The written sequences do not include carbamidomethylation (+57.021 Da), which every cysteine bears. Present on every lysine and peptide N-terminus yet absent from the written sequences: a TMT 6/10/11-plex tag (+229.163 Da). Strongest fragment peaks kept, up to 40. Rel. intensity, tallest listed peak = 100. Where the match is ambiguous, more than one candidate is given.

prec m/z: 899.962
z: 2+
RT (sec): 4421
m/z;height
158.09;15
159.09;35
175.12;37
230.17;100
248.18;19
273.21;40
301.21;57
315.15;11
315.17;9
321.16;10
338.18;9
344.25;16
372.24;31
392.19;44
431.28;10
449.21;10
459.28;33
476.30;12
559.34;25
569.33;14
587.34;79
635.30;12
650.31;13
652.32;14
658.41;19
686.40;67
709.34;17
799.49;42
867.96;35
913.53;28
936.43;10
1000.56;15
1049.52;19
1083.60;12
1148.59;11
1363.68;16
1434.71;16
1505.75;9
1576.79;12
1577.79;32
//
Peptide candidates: {"AASQVLNSM(ox)WQYR": "99%"}
Molecular formula: C76[13C]4H124N21[15N]O23S
Theoretical neutral mass: 1797.9035 Da
Matched intensity: 84%
Bond coverage: 11 of 12
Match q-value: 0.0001
Species: Mus musculus
Observed mass: 1797.909 Da
Order taken from the database: W10-Q11
Marked peaks:
- 158.09: y1-NH3
- 159.09: imm. W
- 175.12: y1
- 230.17: tag ion
- 273.21: a1
- 301.21: b1
- 315.15: int(WQ)
- 315.17: int(SQV)
- 321.16: y2-NH3
- 338.18: y2
- 344.25: a2
- 372.24: b2
- 431.28: a3
- 449.21: y3-NH3
- 459.28: b3
- 559.34: a4
- 569.33: b4-H2O
- 587.34: b4
- 635.30: y4-NH3
- 652.32: y4
- 658.41: a5
- 686.40: b5
- 799.49: b6
- 867.96: precursor-CH4SO++
- 913.53: b7
- 936.43: y7-CH4SO
- 1000.56: b8
- 1049.52: y8-CH4SO
- 1083.60: b9-CH4SO
- 1148.59: y9-CH4SO
- 1363.68: y11-CH4SO
- 1434.71: y12-CH4SO

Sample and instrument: Source organism: Mus musculus. The sample: material: spinal cord, Triton X-100 insoluble fraction; extract: 0.5% Triton X-100 insoluble fraction. The peptides come from proteins digested with trypsin. Instrument used: Orbitrap Fusion Lumos.